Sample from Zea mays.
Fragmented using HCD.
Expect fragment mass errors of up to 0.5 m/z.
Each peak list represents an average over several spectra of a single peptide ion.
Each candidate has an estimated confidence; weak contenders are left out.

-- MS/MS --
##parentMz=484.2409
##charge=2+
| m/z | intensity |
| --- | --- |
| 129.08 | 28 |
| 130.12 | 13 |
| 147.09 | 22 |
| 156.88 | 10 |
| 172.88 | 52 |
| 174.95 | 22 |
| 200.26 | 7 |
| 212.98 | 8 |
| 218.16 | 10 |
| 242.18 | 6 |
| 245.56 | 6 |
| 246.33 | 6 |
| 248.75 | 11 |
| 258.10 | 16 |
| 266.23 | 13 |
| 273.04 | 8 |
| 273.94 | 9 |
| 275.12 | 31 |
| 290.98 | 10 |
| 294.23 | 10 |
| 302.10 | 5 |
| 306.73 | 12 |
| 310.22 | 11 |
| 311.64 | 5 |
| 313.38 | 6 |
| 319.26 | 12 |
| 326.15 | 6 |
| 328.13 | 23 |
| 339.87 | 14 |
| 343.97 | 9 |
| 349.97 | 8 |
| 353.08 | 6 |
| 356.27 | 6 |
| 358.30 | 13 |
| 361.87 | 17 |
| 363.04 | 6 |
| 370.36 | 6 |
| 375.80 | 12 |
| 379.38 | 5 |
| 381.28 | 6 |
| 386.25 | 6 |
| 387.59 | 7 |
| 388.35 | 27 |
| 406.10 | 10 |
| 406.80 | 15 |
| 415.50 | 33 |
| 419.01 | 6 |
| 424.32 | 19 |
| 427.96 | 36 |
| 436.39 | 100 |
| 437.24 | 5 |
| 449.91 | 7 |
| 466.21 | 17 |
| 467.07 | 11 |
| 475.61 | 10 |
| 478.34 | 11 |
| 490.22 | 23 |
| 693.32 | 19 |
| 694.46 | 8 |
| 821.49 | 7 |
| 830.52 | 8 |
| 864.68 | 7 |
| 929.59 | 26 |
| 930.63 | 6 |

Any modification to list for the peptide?
No, none to report.

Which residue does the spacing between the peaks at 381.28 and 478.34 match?
The spacing of 97.06 matches proline (P), whose residue mass is 97.05.

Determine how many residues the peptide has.
8 amino acid residues.

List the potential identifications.
HHTNPYAK - very high, 99%

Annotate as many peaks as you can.
  129.08 y1-H2O
  147.09 y1
  200.26 y2-H2O
  218.16 y2
  245.56 b4 2+
  275.12 b2
  294.23 b5 2+
  375.80 b6 2+
  381.28 y3
  415.50 y7 2+
  478.34 y4
  490.22 b4
  693.32 y6
  694.46 y6 iso1
  821.49 b7
  830.52 y7